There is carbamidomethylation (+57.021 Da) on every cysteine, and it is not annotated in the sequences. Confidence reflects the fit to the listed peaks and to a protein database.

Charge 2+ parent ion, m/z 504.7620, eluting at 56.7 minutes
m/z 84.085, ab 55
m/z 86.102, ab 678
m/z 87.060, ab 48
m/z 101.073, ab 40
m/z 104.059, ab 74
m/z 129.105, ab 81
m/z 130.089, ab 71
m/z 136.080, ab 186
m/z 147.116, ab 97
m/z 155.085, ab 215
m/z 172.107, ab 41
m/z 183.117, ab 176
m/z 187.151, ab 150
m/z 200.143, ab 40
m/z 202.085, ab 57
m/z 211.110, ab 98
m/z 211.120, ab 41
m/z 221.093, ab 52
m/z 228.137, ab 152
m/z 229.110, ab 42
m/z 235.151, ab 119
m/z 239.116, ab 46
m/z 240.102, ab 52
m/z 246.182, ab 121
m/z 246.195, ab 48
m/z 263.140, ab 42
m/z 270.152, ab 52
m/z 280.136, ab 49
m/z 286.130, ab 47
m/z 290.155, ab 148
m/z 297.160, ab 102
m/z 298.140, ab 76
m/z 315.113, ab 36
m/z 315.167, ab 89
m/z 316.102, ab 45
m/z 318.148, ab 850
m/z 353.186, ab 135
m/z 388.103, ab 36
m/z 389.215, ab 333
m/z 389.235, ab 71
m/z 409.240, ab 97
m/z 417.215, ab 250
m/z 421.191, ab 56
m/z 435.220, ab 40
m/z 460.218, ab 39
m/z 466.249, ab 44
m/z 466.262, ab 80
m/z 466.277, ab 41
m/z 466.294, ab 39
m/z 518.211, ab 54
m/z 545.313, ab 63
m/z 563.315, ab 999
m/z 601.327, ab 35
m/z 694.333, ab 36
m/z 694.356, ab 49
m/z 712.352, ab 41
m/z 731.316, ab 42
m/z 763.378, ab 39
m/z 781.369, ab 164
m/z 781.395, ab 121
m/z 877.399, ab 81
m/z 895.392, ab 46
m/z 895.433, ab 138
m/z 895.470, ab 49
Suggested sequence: INSMPGYVK (prob. 99%)
Mods: none
Calculated mass: 1007.5110 Da
Precursor mass error: -1.5 ppm
Share of listed intensity explained: 33%
Backbone bonds with an ion: 7 of 8
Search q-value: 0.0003
Order taken from the database: V8-K9
Ions assigned:
246.18	y2
409.24	y3
466.26	y4
563.32	y5
694.36	y6
781.40	y7
895.43	y8
228.14	b2
315.17	b3
763.38	y7-H2O
211.11	b2-NH3
297.16	b3-H2O
298.14	b3-NH3
200.14	a2
417.22	int. PGYV

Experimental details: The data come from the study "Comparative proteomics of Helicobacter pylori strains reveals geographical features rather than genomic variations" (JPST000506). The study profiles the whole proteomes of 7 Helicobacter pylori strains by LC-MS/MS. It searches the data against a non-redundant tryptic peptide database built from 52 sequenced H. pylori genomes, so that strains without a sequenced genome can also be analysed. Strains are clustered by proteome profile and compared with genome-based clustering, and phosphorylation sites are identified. Sample conditions: organism: Helicobacter pylori. For digestion, trypsin was used.